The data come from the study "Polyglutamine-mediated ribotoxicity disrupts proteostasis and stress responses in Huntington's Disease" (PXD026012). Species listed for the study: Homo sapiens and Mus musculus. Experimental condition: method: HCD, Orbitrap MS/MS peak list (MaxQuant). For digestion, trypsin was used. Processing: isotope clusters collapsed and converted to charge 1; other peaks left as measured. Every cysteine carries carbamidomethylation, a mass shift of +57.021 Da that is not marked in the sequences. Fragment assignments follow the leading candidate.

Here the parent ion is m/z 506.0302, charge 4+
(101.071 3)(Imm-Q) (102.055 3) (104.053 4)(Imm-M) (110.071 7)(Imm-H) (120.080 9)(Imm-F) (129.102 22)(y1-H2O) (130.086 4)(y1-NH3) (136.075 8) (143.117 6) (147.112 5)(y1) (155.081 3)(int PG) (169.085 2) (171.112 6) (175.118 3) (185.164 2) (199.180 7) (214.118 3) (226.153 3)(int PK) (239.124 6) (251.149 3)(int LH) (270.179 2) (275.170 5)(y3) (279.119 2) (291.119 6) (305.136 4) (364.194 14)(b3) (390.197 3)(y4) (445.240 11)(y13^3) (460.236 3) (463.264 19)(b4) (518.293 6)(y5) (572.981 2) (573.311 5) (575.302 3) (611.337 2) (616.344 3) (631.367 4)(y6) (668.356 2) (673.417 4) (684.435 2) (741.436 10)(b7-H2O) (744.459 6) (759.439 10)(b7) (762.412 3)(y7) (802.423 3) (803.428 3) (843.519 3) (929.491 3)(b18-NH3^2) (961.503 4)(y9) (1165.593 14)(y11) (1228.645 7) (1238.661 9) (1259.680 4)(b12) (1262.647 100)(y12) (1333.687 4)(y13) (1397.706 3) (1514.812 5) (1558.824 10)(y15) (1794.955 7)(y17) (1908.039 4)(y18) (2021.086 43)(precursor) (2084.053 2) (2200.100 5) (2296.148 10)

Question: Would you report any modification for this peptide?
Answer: Yes, report acetylation on the N-terminus.

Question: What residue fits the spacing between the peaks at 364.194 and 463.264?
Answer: A difference of 99.070 is observed; it matches valine (V), residue mass 99.068.

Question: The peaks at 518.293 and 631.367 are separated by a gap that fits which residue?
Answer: Between the peaks lies a gap of 113.074, matching leucine or isoleucine (L/I), for which the residue mass is 113.084.

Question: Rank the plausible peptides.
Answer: (+42.01)-ALHVPKAPGFAQMLKDGAK
Match probability: 99%

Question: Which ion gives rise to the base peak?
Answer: mz=1262.647; ion=y12; description=the last 12 residues (PGFAQMLKDGAK), charge 1+